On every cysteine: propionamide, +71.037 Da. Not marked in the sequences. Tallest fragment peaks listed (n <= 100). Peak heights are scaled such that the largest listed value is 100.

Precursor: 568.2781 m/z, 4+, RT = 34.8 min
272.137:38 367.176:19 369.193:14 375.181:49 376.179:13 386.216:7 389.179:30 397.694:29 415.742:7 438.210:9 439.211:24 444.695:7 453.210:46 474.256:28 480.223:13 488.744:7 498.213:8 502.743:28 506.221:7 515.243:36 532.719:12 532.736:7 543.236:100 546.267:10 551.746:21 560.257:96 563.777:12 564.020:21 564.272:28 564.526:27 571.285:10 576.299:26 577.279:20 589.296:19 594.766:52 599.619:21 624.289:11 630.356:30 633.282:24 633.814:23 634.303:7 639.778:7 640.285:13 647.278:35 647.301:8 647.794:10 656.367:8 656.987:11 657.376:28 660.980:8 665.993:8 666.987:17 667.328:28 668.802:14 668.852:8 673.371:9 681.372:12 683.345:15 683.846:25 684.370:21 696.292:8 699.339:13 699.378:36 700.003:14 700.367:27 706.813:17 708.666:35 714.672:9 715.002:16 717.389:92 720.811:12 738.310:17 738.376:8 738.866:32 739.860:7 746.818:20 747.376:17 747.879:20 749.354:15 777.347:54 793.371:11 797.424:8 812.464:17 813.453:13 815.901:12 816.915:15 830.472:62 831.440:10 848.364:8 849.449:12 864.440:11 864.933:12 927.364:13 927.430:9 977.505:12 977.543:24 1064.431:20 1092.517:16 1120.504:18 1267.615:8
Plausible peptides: {"RDPCPHQVDCFLSRPTEK": 0.99}
Modifications: only the fixed ones | Molecular formula: C96H152N30O30S2 | Precursor mass error: +4.4 ppm | Intensity explained: 61% | Bonds covered: 14 of 17 | Protein: Gap junction alpha-1 protein (GJA1, P17302) | Protein positions: 189-206 | Taxon: Homo sapiens | Neutral mass: 2269.083 Da | Stretches of unproven order: R1-D2, P15-E17
Peak labels:
543.236,b4+
560.257,b9++
717.389,y6+
830.472,y7+
777.347,b6+
453.210,b7++
272.137,b2+
515.243,a4+
699.378,y6-H2O+
647.278,b10++
708.666,b17+++
738.866,y12-NH3++
630.356,y5+
389.179,b6++
564.272,parent-NH3++++ iso1
502.743,b8++
474.256,y4+
667.328,y16+++ iso1
564.526,parent-NH3++++ iso2
700.367,y6-NH3+
576.299,y9++
977.543,y8+
633.814,y10++
551.746,b9-NH3++
564.020,parent-NH3++++
599.619,b14+++
747.879,y12++ iso1
812.464,y7-H2O+
747.376,y12++
666.987,y16+++
683.345,y11++
749.354,a6+
369.193,b3+
813.453,y7-NH3+
640.285,b5+
480.223,HQVD internal
720.811,b11++
815.901,y13++
563.777,parent-H2O++++
864.440,y14++
738.376,y12-H2O++
415.742,y7++
444.695,b7-NH3++
506.221,PCPH internal

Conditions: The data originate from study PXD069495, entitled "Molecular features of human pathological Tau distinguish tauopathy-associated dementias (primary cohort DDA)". Sample: Homo sapiens. Conditions of this sample: material: cerebral cortex; clinical group: chronic traumatic encephalopathy; extract: sarkosyl-insoluble fraction. The proteins were cleaved with trypsin. Analysis was carried out on timsTOF Pro.